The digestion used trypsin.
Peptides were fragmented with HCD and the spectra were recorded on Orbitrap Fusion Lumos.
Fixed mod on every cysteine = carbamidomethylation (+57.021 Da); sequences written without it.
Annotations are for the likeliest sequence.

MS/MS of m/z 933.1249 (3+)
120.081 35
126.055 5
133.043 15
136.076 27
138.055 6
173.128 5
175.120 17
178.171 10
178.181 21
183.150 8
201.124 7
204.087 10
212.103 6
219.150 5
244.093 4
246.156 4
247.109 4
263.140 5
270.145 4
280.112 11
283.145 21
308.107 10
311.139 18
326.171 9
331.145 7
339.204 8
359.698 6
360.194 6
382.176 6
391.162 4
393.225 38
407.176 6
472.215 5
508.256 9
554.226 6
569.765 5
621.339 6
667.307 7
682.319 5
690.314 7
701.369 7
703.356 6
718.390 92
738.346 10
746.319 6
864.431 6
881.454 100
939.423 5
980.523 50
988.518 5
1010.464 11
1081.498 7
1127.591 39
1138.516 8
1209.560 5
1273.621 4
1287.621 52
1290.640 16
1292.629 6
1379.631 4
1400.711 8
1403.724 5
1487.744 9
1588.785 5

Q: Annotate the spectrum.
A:
- immonium F, 120.081
- immonium C(cam), 133.043
- immonium Y, 136.076
- SL-28 internal, 173.128
- y(1), 175.120
- SL internal, 201.124
- AGN[+0.9840] internal, 244.093
- y(2), 246.156
- VY internal, 263.140
- CF-28 internal, 280.112
- a(2), 283.145
- CF internal, 308.107
- b(2), 311.139
- PLD internal, 326.171
- y(6)^2+, 359.698
- VYP internal, 360.194
- b(3), 382.176
- FAGN[+0.9840] internal, 391.162
- y(3), 393.225
- CFV internal, 407.176
- y(4), 508.256
- b(5), 554.226
- y(5), 621.339
- b(6), 667.307
- y(6)-17, 701.369
- y(6), 718.390
- b(7), 738.346
- y(7)-17, 864.431
- y(7), 881.454
- b(10), 939.423
- y(8), 980.523
- b(11), 1010.464
- b(12), 1081.498
- y(9), 1127.591
- b(13), 1138.516
- b(14), 1209.560
- y(10), 1287.621
- b(16)-18, 1379.631
- y(11), 1400.711
- y(12), 1487.744
- y(13), 1588.785

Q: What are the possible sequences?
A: YFAGN[+0.9840]LASGGAAGATSLCFVYPLDFAR
Conf.: 90%

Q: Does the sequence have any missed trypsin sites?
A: No missed sites.

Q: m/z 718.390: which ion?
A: m/z 718.390 corresponds to y(6), i.e. the last 6 residues (PLDFAR), charge 1+.